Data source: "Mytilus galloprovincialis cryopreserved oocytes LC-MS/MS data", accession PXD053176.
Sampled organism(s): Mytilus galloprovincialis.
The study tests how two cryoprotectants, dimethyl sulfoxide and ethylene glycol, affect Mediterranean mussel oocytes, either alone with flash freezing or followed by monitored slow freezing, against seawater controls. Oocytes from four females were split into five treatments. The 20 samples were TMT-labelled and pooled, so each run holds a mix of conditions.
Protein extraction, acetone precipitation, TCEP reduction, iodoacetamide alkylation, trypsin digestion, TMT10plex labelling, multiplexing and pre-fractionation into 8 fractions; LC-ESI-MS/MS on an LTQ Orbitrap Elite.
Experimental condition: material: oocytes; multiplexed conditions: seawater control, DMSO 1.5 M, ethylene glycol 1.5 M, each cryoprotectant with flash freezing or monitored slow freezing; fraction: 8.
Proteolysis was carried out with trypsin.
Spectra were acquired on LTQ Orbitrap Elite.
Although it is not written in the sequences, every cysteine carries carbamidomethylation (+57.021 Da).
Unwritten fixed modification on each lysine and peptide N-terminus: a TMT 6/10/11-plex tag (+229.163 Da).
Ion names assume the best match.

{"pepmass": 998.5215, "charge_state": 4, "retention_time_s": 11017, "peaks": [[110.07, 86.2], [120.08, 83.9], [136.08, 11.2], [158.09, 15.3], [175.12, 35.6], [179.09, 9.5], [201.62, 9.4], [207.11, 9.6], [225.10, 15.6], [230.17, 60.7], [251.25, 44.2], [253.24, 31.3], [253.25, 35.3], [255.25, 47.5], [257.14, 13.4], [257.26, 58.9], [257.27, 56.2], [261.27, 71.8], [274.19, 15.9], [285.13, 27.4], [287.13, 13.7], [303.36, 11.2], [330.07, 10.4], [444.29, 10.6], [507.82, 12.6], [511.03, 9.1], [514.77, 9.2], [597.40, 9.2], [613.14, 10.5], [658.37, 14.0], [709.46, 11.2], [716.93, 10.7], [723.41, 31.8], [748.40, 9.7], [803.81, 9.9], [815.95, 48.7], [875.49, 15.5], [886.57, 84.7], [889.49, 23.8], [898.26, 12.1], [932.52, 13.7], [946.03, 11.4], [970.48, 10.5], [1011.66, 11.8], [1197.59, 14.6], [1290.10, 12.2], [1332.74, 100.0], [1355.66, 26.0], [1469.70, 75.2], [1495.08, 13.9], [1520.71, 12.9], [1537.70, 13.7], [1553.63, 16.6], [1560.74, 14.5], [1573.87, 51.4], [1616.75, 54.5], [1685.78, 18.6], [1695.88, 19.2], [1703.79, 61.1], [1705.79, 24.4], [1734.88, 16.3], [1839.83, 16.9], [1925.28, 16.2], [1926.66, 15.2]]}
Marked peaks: {"175.12": "y1 +R", "748.40": "y6", "1197.59": "y11", "1355.66": "y13 +GT", "1469.70": "y15 +GG", "1703.79": "y17 +SF", "886.57": "b4", "507.82": "b5^2 +Q", "1332.74": "b8 +CTG", "723.41": "b9^2 +L", "1573.87": "b10 +Q", "815.95": "b11^2 +G", "889.49": "b12^2 +F", "946.03": "b13^2 +L", "158.09": "y1-17", "287.13": "y2-17", "1685.78": "y17-18", "225.10": "HS internal", "257.14": "FH-28 internal", "285.13": "FH internal", "110.07": "immonium H", "120.08": "immonium F", "230.17": "cleaved tag"}
Assignment: KLADQCTGLQGFLIFHSFGGGTGSGFTSLLMER
ID confidence: 0.90
Mods: only the fixed ones; Monoisotopic mass: 3990.0538 Da; Bonds covered: 14 of 32; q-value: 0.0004